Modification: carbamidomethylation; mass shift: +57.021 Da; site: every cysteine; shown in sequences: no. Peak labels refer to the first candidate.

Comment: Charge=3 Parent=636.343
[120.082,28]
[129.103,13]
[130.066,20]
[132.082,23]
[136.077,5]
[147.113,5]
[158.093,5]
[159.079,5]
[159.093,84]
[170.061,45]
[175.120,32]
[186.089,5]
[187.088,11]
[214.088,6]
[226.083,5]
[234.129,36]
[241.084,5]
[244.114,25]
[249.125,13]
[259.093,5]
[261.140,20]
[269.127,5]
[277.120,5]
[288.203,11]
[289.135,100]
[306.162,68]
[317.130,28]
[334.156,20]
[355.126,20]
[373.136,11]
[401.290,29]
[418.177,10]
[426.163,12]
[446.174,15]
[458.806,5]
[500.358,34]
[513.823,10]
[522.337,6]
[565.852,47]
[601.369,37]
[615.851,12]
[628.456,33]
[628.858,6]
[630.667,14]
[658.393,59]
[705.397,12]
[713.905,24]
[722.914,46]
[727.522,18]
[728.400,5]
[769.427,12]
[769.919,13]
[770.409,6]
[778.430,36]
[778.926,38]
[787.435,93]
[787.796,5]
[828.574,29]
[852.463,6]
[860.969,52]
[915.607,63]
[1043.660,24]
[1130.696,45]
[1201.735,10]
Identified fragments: [(175.120, "y1 +R"), (288.203, "y2 +I"), (401.290, "y3 +L"), (500.358, "y4 +V"), (628.456, "y5 +K"), (727.522, "y6 +V"), (828.574, "y7 +T"), (915.607, "y8 +S"), (1043.660, "y9 +Q"), (522.337, "y9^2+"), (1130.696, "y10 +S"), (565.852, "y10^2+"), (1201.735, "y11 +A"), (601.369, "y11^2+"), (658.393, "y12^2+ +N"), (722.914, "y13^2+ +E"), (787.435, "y14^2+ +E"), (860.969, "y15^2+ +F"), (334.156, "b2 +WF"), (158.093, "y1-NH3"), (513.823, "y9-NH3^2+"), (713.905, "y13-H2O^2+"), (778.430, "y14-H2O^2+"), (778.926, "y14-NH3^2+"), (852.463, "y15-NH3^2+"), (306.162, "a2"), (630.667, "prec-NH3^3+"), (159.079, "internal-AS"), (186.089, "internal-NA"), (241.084, "internal-EE-H2O"), (249.125, "internal-FE-CO"), (259.093, "internal-EE"), (277.120, "internal-FE"), (355.126, "internal-EEN-H2O"), (373.136, "internal-EEN"), (120.082, "immonium F"), (159.093, "immonium W")]
Rank 1: WFEENASQSTVKVLIR
Probability correct: 99%
PTMs: none
Chemical formula: C86H135N23O26
Explained intensity: 70%
Source protein: Interleukin enhancer-binding factor 2 (ILF2, Q12905)
Neutral mass: 1906.007 Da
Order taken from the database: none

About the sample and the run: The analysed material came from Homo sapiens. Proteins were proteolysed with trypsin. Fragmentation type: HCD.